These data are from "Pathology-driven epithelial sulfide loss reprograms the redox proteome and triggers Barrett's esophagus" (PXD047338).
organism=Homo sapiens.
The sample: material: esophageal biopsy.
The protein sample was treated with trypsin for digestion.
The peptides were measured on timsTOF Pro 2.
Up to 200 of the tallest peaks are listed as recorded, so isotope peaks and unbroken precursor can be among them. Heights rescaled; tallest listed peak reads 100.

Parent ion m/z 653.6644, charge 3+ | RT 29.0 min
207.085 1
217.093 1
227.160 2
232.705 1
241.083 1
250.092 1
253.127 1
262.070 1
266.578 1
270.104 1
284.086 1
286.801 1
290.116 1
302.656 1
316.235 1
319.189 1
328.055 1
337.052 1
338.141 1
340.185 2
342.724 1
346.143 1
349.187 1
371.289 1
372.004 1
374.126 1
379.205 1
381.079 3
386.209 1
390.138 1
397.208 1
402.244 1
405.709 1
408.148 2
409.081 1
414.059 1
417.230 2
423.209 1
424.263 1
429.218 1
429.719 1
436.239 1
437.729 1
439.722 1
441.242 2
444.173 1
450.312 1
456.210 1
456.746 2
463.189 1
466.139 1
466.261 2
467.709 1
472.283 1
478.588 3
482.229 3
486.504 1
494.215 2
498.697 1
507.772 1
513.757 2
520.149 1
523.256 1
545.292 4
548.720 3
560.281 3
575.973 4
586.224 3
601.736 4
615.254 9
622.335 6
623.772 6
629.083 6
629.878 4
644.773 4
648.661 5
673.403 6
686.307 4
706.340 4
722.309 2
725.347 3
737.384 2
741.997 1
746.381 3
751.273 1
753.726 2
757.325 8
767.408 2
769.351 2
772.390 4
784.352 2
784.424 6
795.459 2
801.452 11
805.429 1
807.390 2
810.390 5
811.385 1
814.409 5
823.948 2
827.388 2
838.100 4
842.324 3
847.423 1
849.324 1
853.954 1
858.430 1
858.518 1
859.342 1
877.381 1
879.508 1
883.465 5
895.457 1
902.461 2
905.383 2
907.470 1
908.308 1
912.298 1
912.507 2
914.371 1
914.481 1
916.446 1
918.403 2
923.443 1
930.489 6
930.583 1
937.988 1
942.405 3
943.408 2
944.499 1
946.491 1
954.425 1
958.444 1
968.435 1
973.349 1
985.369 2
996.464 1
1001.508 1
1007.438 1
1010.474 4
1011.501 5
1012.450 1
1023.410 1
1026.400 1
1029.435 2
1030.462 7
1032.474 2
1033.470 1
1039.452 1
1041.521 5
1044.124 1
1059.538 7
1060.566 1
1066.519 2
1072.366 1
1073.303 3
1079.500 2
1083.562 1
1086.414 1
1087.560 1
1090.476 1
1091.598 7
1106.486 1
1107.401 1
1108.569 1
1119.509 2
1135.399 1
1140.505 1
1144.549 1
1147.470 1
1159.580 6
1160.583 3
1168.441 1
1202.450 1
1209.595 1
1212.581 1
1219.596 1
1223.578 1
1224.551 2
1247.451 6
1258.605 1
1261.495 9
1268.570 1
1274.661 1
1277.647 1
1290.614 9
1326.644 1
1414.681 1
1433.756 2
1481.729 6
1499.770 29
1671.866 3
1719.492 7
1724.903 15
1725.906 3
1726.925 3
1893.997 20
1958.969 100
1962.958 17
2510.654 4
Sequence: M(ox)SPKPELTEEQKQEIR [90%]
Modifications: oxidation on M1
Elemental formula: C82H139N23O30S
Theoretical neutral mass: 1957.9779 Da
Error: -3.3 ppm
Share of listed intensity explained: 37%
Backbone bonds with an ion: 8 of 15
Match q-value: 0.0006
From protein: Centrin-2 (CETN2, P41208)
Protein positions: 19-34
Neutral mass: 1957.971 Da
Residues whose order the peaks leave open: M1-S2, P3-K4, P5-E6, L7-T8, Q13-R16
Peak identities:
  545.292 y4
  673.403 y5
  801.452 y6
  930.489 y7
  1059.538 y8
  1499.770 y12
  1724.903 y14
  686.307 b6
  1414.681 b12
  784.424 y6-NH3
  912.507 y7-H2O
  456.746 y7-H2O++
  1041.521 y8-H2O
  1481.729 y12-H2O
  805.429 y13-H2O++
  853.954 y14-H2O++
  1011.501 b9-H2O
  1012.450 b9-NH3
  1140.505 b10-H2O
  1268.570 b11-H2O
  827.388 b14-H2O++
  1958.969 prec
  340.185 int PEL
  1725.906 y14 M+1